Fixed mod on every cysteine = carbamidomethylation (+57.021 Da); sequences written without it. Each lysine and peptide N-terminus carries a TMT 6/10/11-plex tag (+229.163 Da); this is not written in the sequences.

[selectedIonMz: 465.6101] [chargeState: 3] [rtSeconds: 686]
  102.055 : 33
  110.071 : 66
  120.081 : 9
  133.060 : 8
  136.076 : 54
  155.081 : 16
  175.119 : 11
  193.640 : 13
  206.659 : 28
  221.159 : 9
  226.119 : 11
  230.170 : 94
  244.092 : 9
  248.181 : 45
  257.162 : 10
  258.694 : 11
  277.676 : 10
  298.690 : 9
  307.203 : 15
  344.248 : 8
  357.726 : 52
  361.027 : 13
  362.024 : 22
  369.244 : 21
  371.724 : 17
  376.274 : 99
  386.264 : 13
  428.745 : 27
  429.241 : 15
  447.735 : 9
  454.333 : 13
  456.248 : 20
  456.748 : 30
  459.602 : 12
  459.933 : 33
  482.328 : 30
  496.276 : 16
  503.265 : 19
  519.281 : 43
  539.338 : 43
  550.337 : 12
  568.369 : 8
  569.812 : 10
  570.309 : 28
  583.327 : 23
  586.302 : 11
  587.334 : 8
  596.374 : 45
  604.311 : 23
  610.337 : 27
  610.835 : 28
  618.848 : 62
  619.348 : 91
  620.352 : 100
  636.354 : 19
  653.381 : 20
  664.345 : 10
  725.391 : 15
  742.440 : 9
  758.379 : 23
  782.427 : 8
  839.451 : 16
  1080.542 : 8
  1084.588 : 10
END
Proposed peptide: RINENYK
P(correct): 98%
Modifications: only the fixed ones
Mass error: +0.1 ppm
Cleavages seen: 5 of 6
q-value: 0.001
Source protein: Annexin (ANXA4, A0A8V0Z731)
Location: 137-143
Protein's organism: Gallus gallus
Precursor neutral mass: 1393.808 Da
Order not shown by the fragments: I2-N3
Ions assigned: {"102.055": "E immonium", "136.076": "Y immonium", "193.640": "b1^2", "230.170": "intact tag", "298.690": "b3-NH3^2", "307.203": "b3^2", "371.724": "b4^2", "376.274": "y1", "428.745": "b5^2", "459.602": "parent-H2O^3", "459.933": "parent-NH3^3", "482.328": "b2-NH3", "496.276": "y6-H2O^2", "539.338": "y2", "596.374": "b3-NH3", "636.354": "y3-NH3", "653.381": "y3", "742.440": "b4", "782.427": "y4", "839.451": "b5-NH3"}

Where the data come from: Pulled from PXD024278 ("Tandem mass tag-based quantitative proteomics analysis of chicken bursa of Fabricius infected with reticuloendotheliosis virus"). Derived from Gallus gallus. The sample: strain: specific-pathogen-free chicken; material: bursa of Fabricius; fraction: 8. Digestion: trypsin. Acquired on Q Exactive Plus with HCD.